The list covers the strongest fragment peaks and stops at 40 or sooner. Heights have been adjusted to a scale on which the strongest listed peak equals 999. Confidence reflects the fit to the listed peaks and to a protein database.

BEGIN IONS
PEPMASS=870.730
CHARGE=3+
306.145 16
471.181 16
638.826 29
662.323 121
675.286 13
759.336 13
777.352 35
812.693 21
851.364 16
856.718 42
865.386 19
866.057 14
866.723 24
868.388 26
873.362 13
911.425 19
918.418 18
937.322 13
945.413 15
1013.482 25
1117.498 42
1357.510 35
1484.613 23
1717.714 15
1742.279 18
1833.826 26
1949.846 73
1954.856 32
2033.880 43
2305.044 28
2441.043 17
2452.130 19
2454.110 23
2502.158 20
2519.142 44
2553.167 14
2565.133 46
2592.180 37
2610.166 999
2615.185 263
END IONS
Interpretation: GTFASLSELHC[+57.0215]DKLHVDPENFR and a calcium ion in place of two protons (+37.947 Da), position not fixed by the fragments (tentative)
Precursor neutral mass: 2609.168 Da
Assigned peaks: y5 662.32 | y6 777.35 | y8 1013.48 | y16 2033.88 | y18++ 1117.50 | y19 2305.04 | y20 2452.13 | y21 2553.17 | b3 306.15 | b13 1484.61 | b16 1833.83 | y6-H2O 759.34 | b15-NH3 1717.71 | p 2610.17

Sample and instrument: Sample species: Mus musculus. The sample: material: sperm from caudal epididymis; time: 8 weeks old; multiplexed genotypes: Tmem232 knockout and wild type. Protein cleavage by trypsin. Recorded on timsTOF Pro. Fragment m/z values are singly charged equivalents where a charge could be assigned, and as recorded otherwise.